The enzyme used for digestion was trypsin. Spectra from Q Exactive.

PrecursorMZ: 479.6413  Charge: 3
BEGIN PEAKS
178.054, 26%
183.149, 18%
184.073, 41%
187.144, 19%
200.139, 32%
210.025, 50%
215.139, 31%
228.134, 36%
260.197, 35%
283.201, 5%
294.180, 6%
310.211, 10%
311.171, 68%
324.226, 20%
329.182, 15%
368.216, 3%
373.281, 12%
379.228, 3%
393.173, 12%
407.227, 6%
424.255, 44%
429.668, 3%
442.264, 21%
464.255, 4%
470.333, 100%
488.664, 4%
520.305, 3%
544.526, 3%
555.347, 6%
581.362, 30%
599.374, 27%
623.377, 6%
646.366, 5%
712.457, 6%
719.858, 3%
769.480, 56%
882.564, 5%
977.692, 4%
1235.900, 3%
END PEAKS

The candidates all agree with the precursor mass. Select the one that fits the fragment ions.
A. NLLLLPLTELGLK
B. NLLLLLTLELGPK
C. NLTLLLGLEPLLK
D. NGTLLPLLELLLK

Pick C, NLTLLLGLEPLLK.

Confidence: 99%
Ions assigned: y4 = 470.333, b3-H2O = 311.171, y7 = 769.480, b4-H2O = 424.255, b2 = 228.134, y2 = 260.197, a2 = 200.139, LT internal = 215.139, y5-H2O = 581.362, y5 = 599.374, b4 = 442.264, PLL internal = 324.226, y3^2 = 187.144, b3 = 329.182, y3 = 373.281, y6 = 712.457, b5 = 555.347, y8 = 882.564